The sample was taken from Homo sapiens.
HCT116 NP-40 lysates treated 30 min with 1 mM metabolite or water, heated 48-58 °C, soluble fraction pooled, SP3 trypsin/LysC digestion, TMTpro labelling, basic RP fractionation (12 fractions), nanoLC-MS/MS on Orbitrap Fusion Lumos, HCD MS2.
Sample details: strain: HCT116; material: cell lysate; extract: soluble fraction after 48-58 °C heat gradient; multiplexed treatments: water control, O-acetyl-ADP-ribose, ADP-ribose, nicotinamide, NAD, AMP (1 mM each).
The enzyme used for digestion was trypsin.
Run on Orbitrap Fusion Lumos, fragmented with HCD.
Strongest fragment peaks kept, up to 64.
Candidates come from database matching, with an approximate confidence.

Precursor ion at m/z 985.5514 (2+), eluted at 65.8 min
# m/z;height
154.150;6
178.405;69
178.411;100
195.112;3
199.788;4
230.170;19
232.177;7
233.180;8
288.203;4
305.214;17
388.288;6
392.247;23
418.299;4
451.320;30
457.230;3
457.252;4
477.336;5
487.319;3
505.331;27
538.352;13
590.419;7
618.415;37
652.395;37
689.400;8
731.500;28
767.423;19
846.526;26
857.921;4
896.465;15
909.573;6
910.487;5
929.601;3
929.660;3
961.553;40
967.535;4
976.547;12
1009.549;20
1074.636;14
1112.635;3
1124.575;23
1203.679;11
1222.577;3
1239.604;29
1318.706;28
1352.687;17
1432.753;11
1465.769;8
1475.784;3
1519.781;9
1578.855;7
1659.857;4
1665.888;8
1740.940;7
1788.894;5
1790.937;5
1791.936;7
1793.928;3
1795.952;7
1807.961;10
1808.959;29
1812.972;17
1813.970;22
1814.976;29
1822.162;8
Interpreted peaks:
tag ion	305.214
b1	392.247
y1	451.320
internal LIDD	457.230
a2	477.336
b2-18	487.319
b2	505.331
y2	538.352
a3	590.419
b3	618.415
y3	652.395
b4	731.500
y4	767.423
b5	846.526
y5	896.465
b6	961.553
precursor-18(2+)	976.547
y6	1009.549
b7	1074.636
y7	1124.575
b8	1203.679
y8-17	1222.577
y8	1239.604
b9	1318.706
y9	1352.687
b10	1432.753
y10	1465.769
b11	1519.781
y11	1578.855
Likeliest peptide: (+304.21)-SLLIDDIEDNSK(+304.21) 0.99
PTMs: a TMTpro tag on the N-terminus and a TMTpro tag on K12
Formula: C73[13C]14H146N16[15N]4O30
Bonds covered: 11 of 11
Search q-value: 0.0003
Source protein: Geranylgeranyl pyrophosphate synthase (GGPS1, O95749)
Position in protein: 60-71
Species: Homo sapiens
Order not shown by the fragments: none